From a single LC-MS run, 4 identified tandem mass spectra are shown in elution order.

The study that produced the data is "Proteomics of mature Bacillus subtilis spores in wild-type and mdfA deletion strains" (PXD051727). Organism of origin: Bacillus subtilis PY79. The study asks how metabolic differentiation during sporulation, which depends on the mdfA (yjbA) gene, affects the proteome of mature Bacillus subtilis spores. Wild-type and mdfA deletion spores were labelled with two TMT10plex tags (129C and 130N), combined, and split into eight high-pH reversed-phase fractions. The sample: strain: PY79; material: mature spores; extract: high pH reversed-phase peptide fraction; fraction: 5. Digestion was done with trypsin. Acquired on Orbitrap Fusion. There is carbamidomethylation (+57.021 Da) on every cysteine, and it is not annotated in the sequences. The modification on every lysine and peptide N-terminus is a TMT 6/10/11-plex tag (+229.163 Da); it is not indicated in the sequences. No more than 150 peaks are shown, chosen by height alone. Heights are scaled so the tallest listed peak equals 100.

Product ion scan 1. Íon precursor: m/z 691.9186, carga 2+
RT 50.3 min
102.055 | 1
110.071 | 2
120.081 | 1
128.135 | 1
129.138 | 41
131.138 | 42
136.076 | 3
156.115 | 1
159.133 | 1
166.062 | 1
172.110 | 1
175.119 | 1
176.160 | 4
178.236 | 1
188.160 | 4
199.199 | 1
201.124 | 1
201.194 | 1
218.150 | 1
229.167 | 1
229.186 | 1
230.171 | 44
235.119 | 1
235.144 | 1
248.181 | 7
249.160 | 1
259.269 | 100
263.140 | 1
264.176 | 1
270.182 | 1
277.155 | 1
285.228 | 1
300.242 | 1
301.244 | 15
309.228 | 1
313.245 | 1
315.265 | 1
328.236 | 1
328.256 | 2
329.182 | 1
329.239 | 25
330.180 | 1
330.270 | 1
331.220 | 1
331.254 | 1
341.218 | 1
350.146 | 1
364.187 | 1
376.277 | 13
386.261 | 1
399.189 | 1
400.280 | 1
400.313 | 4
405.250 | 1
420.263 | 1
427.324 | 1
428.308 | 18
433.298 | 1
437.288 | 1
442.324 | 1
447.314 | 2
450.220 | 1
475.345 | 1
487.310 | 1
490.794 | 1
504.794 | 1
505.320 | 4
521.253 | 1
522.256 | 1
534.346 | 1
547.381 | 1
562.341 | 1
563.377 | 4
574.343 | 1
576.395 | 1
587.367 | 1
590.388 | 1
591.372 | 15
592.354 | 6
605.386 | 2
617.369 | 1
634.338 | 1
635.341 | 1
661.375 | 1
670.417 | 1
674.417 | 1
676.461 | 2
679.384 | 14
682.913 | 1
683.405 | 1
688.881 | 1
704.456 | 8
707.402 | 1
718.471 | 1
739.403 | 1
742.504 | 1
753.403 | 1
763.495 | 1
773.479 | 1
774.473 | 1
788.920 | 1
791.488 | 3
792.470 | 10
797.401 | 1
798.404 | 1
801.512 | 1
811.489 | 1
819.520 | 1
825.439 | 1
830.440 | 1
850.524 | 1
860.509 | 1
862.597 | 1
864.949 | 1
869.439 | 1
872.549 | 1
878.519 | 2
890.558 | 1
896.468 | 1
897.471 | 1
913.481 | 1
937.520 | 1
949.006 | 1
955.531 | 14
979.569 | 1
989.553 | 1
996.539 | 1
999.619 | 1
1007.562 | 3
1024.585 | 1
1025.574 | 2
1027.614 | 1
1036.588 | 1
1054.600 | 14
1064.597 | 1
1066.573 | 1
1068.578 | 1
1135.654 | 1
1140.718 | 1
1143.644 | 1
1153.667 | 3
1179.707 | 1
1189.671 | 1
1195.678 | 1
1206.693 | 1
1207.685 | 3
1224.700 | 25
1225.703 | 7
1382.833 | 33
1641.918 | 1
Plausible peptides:
- VVYLSSEK (99%)
Backbone bonds with an ion: 7 of 7
Source protein: Chromosomal replication initiator protein DnaA (dnaA, P05648)
Position in protein: 177-184
Protein's organism: Bacillus subtilis
Precursor neutral mass: 1381.823 Da
Residues whose order the peaks leave open: none
Peak assignments: 376.28: y1, 505.32: y2, 592.35: y3, 679.38: y4, 792.47: y5, 955.53: y6, 1054.60: y7, 329.24: b1, 428.31: b2, 591.37: b3, 704.46: b4, 791.49: b5, 878.52: b6, 1007.56: b7, 487.31: y2-H2O, 574.34: y3-H2O, 661.38: y4-H2O, 937.52: y6-H2O, 1036.59: y7-H2O, 773.48: b5-H2O, 860.51: b6-H2O, 989.55: b7-H2O, 301.24: a1, 400.31: a2, 563.38: a3, 676.46: a4, 763.50: a5, 850.52: a6, 979.57: a7, 682.91: prec-H2O 2+, 683.41: prec-NH3 2+, 1382.83: prec, 201.12: int. LS, 235.14: int. VY-CO, 249.16: int. YL-CO, 263.14: int. VY, 277.16: int. YL, 364.19: int. YLS, 102.06: immonium E, 136.08: immonium Y, 230.17: whole tag, 128.14: reporter ion, 129.14: reporter ion, 131.14: reporter ion

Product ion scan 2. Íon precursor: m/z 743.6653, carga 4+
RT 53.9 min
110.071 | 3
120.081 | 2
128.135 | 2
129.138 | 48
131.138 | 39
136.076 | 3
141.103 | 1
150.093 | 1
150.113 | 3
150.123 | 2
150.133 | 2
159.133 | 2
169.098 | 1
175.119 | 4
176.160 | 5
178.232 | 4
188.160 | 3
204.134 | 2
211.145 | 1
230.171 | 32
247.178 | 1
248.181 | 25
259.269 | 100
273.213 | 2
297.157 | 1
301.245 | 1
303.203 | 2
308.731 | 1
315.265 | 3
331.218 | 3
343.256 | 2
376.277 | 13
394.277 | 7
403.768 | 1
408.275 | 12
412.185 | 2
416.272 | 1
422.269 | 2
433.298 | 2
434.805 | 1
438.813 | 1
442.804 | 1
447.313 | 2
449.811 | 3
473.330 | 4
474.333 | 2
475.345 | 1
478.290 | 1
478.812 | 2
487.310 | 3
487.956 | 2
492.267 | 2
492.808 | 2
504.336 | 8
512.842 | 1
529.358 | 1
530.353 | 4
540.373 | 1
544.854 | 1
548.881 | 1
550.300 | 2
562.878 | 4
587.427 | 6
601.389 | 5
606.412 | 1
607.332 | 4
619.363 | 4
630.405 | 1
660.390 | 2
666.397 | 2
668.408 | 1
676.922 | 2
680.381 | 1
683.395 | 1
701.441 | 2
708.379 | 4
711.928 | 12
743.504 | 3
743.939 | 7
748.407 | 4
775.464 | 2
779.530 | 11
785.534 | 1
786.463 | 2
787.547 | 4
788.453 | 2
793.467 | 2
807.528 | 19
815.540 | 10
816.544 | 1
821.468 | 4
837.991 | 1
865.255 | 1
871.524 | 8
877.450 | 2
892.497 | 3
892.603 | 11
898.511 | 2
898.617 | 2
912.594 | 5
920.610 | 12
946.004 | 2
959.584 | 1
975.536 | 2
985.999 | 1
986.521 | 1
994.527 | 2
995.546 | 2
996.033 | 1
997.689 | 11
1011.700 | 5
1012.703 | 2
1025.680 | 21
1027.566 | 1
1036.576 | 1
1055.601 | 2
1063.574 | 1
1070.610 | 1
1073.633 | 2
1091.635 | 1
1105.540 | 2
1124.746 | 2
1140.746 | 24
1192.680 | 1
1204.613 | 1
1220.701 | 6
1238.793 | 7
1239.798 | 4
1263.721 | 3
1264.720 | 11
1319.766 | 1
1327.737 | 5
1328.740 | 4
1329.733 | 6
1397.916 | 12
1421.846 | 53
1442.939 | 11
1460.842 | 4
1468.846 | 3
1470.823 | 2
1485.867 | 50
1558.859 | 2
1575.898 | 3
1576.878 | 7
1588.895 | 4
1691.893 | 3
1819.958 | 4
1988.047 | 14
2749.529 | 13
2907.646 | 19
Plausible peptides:
- M(+15.99)KHLPAQDEQVFNAIKNER (90%)
Backbone bonds with an ion: 12 of 18
Source protein: Serine hydroxymethyltransferase (glyA, P39148)
Position in protein: 1-19
Protein's organism: Bacillus subtilis
Precursor neutral mass: 2970.632 Da
Residues whose order the peaks leave open: M1-H3, E9-Q10, A14-I15, K16-E18
Peak assignments: 175.12: y1, 775.46: y4, 959.58: y6, 1073.63: y7, 1220.70: y8, 1319.77: y9, 660.39: y9 2+, 1576.88: y11, 1691.89: y12, 1819.96: y13, 607.33: y13 3+, 946.00: y14 2+, 1988.05: y15, 994.53: y15 2+, 871.52: b3, 492.81: b4 2+, 1558.86: y11-H2O, 807.53: b3-CH4SO, 920.61: b4-CH4SO, 1263.72: b7-NH3, 1588.90: b10-CH4SO, 110.07: immonium H, 120.08: immonium F, 230.17: whole tag, 128.14: reporter ion, 129.14: reporter ion, 131.14: reporter ion

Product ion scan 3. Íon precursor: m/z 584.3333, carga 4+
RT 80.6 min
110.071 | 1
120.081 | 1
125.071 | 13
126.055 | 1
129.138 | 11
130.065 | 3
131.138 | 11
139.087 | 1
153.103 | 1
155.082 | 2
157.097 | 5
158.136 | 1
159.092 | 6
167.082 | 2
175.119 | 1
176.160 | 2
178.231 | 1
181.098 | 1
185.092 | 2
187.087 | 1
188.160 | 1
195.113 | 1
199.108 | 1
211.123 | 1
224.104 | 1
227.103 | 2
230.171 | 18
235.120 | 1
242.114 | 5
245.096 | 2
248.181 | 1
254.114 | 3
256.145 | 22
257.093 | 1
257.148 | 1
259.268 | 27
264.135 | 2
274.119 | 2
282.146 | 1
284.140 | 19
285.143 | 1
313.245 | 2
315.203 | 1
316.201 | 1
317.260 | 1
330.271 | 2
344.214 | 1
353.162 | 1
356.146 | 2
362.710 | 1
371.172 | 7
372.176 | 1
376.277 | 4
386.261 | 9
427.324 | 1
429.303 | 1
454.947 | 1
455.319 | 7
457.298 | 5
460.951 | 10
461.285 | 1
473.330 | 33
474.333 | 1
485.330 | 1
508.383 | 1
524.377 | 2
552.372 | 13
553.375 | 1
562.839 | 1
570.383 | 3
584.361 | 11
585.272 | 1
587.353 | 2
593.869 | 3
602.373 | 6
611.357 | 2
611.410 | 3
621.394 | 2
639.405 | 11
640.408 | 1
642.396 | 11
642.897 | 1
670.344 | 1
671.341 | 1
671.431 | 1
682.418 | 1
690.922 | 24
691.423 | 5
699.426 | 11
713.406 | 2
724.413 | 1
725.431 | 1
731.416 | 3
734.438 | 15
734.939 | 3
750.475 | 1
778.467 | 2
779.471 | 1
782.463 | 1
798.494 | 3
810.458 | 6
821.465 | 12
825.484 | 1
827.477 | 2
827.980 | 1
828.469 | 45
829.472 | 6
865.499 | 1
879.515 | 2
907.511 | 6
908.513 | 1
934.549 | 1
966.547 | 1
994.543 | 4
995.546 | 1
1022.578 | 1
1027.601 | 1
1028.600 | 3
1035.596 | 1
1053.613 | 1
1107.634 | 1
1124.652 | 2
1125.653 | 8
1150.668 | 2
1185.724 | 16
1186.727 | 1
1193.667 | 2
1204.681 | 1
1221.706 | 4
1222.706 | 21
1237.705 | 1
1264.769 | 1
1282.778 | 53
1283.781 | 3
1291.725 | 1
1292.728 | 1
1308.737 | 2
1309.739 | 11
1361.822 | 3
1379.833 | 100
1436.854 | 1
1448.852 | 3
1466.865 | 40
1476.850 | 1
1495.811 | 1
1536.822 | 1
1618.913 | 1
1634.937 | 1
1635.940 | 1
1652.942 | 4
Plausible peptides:
- NLIEVPM(+15.99)VGTTIPHEIIGR (90%)
Backbone bonds with an ion: 12 of 18
Source protein: Small ribosomal subunit protein uS5 (rpsE, P21467)
Position in protein: 70-88
Protein's organism: Bacillus subtilis
Precursor neutral mass: 2333.304 Da
Residues whose order the peaks leave open: P6-V8, G9-T10, E15-G18
Peak assignments: 175.12: y1, 587.35: y5, 724.41: y6, 362.71: y6 2+, 821.47: y7, 934.55: y8, 1035.60: y9, 1193.67: y11, 1536.82: y14, 344.21: b1, 457.30: b2, 570.38: b3, 699.43: b4, 798.49: b5, 552.37: b3-H2O, 429.30: a2, 671.43: a4, 110.07: immonium H, 230.17: whole tag, 129.14: reporter ion, 131.14: reporter ion, 553.38: b3-H2O M+1

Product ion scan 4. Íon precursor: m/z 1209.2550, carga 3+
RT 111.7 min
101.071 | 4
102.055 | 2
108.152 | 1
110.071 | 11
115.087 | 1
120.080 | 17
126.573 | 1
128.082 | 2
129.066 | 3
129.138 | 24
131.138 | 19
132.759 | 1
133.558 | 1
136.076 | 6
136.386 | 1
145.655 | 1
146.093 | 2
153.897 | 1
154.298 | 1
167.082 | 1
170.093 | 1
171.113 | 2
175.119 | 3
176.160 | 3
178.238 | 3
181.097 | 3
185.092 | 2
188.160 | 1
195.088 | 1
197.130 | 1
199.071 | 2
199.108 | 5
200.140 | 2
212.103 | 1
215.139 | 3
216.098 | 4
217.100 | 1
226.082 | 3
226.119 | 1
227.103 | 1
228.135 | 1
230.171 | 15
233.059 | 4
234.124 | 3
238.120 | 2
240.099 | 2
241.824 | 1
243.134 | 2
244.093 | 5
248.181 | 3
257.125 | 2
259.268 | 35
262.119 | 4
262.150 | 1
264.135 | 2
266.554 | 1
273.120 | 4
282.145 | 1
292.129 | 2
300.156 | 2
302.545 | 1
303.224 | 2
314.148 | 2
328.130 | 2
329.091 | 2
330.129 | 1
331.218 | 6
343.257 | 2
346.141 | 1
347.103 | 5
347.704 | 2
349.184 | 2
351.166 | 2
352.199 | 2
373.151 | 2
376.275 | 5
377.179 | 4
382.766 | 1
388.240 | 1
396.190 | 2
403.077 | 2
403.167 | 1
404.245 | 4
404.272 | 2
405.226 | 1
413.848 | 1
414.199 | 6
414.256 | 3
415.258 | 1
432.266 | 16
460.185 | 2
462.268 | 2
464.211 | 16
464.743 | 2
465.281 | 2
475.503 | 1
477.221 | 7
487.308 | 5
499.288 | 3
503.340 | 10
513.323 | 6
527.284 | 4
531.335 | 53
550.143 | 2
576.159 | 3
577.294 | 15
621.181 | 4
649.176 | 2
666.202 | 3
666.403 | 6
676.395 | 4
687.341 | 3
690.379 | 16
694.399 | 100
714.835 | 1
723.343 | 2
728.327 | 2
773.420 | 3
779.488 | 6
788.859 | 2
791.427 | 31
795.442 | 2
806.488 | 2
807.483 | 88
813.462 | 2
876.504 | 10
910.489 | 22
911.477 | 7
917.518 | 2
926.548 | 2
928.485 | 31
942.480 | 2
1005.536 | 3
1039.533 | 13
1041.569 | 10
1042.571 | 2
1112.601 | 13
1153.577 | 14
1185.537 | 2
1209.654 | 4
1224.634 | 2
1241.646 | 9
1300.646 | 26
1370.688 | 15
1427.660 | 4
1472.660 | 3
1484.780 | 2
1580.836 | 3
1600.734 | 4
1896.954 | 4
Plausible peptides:
- TTVYICENFACQQPTTNIEEAIHTLISSR (90%)
Backbone bonds with an ion: 13 of 28
Source protein: Uncharacterized protein YyaL (yyaL, P37512)
Position in protein: 660-688
Protein's organism: Bacillus subtilis
Precursor neutral mass: 3624.743 Da
Residues whose order the peaks leave open: C6-E20, T24-L25
Peak assignments: 175.12: y1, 262.15: y2, 349.18: y3, 462.27: y4, 676.40: y6, 813.46: y7, 926.55: y8, 499.29: y9 2+, 331.22: b1, 432.27: b2, 531.34: b3, 694.40: b4, 807.48: b5, 795.44: y7-H2O, 414.26: b2-H2O, 513.32: b3-H2O, 303.22: a1, 404.27: a2, 503.34: a3, 666.40: a4, 779.49: a5, 171.11: int. PT-CO, 181.10: int. PT-H2O, 197.13: int. TL-H2O, 199.11: int. PT, 200.14: int. NI-CO, 215.14: int. TL, 216.10: int. TN, 226.08: int. EN-H2O, 226.12: int. QP, 228.14: int. NI, 234.12: int. NF-CO, 243.13: int. IE, 244.09: int. EN, 257.13: int. QQ, 262.12: int. NF, 282.15: int. PTT-H2O, 300.16: int. PTT, 330.13: int. EEA, 352.20: int. IHT, 403.17: int. ICE, 414.20: int. PTTN, 415.26: int. TLIS, 465.28: int. IHTL, 527.28: int. PTTNI, 101.07: immonium Q, 102.06: immonium E, 110.07: immonium H, 120.08: immonium F, 136.08: immonium Y, 230.17: whole tag, 129.14: reporter ion, 131.14: reporter ion, 217.10: int. TN M+1